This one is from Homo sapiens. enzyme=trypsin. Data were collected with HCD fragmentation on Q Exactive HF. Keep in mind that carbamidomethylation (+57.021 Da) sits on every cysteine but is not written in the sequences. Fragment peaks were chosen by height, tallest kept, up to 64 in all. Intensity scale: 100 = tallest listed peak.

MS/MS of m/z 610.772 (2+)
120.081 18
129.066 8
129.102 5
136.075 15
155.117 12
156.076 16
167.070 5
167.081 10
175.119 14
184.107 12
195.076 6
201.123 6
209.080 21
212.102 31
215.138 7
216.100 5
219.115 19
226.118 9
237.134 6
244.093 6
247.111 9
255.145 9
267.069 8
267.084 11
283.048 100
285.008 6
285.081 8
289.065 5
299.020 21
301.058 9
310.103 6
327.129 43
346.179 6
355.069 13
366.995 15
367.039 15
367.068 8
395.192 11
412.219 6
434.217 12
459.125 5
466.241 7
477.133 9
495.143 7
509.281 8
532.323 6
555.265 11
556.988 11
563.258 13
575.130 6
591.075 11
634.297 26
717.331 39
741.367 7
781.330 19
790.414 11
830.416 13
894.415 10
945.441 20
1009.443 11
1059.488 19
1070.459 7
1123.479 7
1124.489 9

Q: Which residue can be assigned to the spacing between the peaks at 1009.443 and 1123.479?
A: They sit 114.036 apart, and that matches asparagine (N) (residue mass 114.043).

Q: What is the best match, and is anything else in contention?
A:
1. PNDIM[Oxidation]AEVCR, 99%

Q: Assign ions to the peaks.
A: y1 = 175.119, a2 = 184.107, b2-NH3 = 195.076, b2 = 212.102, b3-NH3 = 310.103, b3 = 327.129, y3 = 434.217, y4 = 563.258, y5 = 634.297, y6-CH4SO = 717.331, y6 = 781.330, y7-CH4SO = 830.416, y7 = 894.415, y8-CH4SO = 945.441, y8 = 1009.443, y9-CH4SO = 1059.488, y9 = 1123.479

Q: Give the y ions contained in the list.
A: y1, y3, y4, y5, y6, y7, y8 and y9.